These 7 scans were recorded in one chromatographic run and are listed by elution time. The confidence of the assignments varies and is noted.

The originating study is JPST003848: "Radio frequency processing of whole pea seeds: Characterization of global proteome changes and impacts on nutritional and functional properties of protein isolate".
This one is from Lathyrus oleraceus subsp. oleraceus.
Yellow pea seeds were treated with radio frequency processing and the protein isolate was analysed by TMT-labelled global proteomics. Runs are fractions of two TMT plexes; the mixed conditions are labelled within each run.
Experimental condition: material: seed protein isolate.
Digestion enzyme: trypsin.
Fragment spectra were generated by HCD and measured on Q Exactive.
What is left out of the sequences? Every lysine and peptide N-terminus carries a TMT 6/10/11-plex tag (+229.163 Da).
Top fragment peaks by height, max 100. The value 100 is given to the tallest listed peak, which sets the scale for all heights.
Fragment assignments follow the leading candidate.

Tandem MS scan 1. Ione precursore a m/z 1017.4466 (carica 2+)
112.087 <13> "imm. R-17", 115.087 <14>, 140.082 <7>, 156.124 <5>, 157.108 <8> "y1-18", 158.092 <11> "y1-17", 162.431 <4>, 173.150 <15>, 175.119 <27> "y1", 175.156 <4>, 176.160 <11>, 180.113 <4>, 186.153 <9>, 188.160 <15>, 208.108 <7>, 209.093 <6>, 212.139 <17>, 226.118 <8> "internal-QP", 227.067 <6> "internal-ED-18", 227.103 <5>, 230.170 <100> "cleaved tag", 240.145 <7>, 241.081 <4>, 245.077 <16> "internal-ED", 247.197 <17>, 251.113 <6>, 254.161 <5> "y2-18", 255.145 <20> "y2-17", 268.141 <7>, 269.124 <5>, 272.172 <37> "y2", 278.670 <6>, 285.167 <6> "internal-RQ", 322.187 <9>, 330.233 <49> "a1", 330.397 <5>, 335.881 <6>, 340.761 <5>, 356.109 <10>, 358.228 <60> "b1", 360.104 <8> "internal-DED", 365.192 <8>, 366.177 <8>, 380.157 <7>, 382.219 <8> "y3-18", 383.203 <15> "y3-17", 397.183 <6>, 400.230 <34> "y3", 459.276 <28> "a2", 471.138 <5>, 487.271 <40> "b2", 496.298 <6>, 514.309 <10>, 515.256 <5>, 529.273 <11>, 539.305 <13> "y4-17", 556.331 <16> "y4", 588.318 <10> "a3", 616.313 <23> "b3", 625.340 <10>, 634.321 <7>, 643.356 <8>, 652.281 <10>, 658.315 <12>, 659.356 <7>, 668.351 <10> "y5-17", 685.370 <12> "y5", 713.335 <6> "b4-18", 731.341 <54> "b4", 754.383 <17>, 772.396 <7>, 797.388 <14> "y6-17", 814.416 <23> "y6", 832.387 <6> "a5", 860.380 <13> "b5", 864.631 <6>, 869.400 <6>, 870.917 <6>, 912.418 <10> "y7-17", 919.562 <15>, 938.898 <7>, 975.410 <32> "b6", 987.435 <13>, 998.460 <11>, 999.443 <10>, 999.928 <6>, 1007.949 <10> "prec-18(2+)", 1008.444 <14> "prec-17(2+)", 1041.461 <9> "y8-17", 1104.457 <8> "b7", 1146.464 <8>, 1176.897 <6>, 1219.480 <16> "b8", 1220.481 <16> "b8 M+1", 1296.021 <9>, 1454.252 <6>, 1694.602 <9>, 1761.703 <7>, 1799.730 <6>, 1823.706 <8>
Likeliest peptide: QEEDEDEDEERQPR picked at isotope +1 0.99
Protein match: Legumin A2 (LEGA2, P15838); Species: Pisum sativum; Order not shown by the fragments: none

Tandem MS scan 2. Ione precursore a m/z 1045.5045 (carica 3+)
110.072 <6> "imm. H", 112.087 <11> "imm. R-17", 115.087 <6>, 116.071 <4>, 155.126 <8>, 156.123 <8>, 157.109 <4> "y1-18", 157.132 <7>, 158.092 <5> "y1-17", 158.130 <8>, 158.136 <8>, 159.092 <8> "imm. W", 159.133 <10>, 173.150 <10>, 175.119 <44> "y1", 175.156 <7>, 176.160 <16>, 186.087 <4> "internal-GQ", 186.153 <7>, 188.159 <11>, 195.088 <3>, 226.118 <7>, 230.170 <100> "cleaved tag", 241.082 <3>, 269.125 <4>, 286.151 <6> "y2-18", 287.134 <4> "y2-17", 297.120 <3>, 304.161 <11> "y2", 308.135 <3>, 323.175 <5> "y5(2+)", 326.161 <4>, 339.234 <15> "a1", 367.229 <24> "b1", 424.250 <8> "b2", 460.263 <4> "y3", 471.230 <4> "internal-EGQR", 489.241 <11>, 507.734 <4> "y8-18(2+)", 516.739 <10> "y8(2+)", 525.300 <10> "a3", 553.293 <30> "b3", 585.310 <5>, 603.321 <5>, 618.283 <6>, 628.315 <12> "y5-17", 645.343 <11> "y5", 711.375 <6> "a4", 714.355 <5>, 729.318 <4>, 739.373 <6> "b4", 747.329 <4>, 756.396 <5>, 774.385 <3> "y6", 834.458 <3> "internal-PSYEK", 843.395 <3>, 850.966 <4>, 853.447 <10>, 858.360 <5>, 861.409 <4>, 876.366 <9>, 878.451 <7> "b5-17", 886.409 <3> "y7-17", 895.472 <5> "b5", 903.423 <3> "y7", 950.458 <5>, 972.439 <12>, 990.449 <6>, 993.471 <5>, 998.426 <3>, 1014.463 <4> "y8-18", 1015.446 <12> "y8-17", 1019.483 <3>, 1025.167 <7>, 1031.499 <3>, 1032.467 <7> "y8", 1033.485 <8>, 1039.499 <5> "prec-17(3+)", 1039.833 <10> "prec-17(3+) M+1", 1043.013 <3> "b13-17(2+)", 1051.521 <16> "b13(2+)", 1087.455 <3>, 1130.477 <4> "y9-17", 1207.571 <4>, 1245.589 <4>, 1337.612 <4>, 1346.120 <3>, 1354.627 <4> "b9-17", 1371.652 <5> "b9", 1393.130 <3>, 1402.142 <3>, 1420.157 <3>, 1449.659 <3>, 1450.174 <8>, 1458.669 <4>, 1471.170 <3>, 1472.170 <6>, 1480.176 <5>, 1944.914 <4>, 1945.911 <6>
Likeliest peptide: HGEWRPSYEKEEDEEEGQRER picked at isotope +1 0.99
Order not shown by the fragments: P6-E9, K10-D13, G17-Q18

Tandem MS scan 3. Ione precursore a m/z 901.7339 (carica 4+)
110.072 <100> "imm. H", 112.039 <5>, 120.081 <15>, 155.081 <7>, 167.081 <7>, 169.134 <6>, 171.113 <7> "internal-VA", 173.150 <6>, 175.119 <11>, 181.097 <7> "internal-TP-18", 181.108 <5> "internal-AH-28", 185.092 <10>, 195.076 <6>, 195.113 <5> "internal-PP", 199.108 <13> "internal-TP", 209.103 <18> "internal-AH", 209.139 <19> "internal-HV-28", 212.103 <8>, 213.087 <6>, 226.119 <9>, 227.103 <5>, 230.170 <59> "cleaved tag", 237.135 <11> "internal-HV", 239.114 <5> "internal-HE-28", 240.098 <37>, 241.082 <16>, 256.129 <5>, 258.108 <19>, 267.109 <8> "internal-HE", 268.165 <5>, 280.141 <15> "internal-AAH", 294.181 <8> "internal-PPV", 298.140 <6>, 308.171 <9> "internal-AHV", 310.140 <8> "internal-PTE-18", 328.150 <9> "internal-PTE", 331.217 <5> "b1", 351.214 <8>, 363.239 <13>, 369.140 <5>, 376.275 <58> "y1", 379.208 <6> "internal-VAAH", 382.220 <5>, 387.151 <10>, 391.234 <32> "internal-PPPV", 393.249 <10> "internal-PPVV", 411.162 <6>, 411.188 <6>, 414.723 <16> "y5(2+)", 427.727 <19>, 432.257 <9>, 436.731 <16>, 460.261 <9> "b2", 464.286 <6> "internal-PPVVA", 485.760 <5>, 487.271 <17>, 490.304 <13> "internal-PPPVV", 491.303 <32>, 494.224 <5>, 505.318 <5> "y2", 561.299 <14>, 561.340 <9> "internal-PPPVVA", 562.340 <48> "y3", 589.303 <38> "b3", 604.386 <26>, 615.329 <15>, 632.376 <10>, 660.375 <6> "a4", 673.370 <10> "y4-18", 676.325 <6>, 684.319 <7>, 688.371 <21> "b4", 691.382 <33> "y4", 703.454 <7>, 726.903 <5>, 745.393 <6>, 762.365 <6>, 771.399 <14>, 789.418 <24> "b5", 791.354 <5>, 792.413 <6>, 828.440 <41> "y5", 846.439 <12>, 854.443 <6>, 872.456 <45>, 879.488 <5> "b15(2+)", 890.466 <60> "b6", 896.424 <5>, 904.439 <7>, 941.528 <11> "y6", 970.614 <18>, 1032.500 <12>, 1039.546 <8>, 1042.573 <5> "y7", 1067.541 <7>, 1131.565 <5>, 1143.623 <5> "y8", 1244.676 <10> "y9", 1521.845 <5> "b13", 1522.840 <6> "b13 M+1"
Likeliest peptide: TEEVTTPPPVVAAHVPTETTATTTIHEGEK picked at isotope +2 0.99
Order not shown by the fragments: P7-A13, H14-V15, P16-A21

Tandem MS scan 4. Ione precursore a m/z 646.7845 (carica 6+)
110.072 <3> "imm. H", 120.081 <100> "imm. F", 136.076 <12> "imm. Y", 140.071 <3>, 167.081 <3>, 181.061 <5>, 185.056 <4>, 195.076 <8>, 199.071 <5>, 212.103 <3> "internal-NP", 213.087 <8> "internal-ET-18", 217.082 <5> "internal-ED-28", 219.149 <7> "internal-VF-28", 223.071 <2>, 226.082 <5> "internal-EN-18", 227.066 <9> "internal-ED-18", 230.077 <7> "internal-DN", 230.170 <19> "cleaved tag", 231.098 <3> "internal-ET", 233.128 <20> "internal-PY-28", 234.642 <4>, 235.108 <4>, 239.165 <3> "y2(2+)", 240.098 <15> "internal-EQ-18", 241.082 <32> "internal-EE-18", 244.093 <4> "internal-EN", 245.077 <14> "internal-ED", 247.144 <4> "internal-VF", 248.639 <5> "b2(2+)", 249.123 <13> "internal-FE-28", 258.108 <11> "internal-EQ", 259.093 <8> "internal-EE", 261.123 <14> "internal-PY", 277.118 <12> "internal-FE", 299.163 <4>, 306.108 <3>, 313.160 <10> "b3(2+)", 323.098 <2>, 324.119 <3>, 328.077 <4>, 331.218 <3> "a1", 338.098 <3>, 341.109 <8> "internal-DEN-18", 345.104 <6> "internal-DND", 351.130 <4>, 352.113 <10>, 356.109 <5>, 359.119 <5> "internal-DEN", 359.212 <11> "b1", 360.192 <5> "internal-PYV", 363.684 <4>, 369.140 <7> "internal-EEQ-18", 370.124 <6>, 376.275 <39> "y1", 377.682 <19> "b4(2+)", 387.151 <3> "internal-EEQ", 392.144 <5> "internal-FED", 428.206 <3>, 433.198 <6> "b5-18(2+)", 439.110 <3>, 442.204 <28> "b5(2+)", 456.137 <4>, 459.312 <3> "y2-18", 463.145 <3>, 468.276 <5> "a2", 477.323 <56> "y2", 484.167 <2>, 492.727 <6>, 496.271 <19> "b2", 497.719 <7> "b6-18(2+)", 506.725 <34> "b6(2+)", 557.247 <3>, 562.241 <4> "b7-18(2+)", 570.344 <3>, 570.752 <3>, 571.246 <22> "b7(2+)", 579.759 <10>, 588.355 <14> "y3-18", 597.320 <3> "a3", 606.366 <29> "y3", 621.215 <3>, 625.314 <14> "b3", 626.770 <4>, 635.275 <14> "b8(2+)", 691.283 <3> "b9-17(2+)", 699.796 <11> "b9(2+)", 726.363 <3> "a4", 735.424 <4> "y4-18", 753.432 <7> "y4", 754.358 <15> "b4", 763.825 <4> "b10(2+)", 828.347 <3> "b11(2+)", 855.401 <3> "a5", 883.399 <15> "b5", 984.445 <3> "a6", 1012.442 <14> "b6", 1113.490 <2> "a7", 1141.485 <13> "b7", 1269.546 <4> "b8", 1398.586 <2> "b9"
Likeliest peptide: EHEEEEEQEQEEDENPYVFEDNDFETK picked at isotope +1 0.95
Protein match: p54 protein (p54, O49927); Species: Pisum sativum; Order not shown by the fragments: E12-D23

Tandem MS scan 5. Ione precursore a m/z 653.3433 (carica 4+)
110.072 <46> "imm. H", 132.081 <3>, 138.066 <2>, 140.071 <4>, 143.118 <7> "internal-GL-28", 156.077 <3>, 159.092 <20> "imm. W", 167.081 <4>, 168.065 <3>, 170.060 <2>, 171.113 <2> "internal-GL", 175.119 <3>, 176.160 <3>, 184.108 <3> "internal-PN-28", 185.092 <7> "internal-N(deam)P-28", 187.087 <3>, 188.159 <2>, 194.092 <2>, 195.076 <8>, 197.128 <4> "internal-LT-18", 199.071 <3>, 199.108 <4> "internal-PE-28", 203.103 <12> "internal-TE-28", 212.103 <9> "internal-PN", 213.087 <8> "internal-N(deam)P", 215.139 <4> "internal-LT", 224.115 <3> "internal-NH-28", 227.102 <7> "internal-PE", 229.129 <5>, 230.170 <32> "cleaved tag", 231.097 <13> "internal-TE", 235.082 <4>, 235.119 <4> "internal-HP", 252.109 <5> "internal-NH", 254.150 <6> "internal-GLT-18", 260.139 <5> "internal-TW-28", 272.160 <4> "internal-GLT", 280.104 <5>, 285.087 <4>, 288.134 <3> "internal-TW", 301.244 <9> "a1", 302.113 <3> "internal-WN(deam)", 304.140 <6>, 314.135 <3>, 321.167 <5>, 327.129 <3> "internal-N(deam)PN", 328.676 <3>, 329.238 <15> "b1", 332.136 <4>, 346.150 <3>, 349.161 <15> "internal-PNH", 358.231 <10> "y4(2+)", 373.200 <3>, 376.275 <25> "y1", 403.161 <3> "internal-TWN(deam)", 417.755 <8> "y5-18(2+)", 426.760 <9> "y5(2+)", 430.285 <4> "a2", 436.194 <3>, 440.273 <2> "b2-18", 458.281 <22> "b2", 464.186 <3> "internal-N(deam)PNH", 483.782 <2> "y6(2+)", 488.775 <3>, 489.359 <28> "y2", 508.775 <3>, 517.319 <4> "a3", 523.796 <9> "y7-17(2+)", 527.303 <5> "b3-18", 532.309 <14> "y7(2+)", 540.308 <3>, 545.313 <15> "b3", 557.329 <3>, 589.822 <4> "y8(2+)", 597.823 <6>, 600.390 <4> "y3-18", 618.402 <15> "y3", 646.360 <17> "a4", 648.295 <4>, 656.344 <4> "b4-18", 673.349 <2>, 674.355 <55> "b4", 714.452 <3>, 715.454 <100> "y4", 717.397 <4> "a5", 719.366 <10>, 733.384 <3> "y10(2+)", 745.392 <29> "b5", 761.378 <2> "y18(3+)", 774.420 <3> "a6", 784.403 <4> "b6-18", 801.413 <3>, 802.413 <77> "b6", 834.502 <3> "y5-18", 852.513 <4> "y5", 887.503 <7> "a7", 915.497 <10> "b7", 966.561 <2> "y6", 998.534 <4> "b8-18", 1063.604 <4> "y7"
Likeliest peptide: VESEAGLTETWN(deam)PNHPELK 0.98
Order not shown by the fragments: T8-E9, T10-W11

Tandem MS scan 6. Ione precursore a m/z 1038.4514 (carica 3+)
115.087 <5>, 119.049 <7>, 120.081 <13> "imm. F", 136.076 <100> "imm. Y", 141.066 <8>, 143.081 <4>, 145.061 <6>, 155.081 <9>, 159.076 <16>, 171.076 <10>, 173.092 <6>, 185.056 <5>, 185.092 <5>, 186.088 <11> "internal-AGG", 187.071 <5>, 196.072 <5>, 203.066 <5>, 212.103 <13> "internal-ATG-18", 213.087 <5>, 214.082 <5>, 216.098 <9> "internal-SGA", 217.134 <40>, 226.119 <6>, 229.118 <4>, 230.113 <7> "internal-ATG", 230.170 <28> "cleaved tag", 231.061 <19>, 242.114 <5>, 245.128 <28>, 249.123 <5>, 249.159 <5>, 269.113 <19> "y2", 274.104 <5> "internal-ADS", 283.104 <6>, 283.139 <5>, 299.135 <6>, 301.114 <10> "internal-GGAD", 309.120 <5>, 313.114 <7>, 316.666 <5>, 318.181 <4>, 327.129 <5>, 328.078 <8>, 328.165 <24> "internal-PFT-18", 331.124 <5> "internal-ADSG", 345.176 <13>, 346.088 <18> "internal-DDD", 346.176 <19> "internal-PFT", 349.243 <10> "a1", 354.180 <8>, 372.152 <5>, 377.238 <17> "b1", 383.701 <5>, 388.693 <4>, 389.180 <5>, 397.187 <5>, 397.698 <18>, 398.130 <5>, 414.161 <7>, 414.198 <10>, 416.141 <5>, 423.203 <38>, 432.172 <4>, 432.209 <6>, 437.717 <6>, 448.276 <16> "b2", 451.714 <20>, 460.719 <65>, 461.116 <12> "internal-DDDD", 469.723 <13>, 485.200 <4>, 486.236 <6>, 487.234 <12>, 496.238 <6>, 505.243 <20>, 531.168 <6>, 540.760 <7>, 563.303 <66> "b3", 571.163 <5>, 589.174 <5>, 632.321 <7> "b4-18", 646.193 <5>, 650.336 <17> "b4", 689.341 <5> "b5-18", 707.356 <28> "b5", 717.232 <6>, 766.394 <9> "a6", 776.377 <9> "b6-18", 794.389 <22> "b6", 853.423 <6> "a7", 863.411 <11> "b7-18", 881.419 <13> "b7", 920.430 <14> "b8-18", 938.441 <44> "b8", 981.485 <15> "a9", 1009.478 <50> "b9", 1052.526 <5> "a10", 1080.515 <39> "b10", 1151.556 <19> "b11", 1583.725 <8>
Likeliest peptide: FADSGSSGAAATGASDPFTSAGGADDDDLYS picked at isotope +1 0.90
Protein match: AAA ATPase cdc48 (KIW84_031612, A0A9D4XVS1); Species: Pisum sativum; Order not shown by the fragments: T12-L29, Y30-S31

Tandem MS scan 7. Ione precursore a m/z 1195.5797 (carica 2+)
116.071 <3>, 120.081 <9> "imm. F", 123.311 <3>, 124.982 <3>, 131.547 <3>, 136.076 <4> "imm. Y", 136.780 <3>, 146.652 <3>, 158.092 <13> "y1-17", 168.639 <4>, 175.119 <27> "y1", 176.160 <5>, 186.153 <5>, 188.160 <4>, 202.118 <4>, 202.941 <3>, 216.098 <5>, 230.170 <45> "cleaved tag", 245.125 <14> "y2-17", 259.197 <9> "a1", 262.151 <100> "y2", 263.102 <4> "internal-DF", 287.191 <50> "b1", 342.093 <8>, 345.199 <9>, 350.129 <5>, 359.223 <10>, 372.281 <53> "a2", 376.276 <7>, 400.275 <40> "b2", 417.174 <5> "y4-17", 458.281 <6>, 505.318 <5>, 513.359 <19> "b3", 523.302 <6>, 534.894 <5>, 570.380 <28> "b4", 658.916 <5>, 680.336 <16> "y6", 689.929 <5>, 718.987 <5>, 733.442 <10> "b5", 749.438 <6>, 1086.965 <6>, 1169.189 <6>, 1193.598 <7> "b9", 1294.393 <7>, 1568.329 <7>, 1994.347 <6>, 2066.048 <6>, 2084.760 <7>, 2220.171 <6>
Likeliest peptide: GILGYTDEDVVSN(deam)DFVGDSR picked at isotope +2 0.75; else GILGYTDEDVVSNDFVGDSR picked at isotope +3 0.10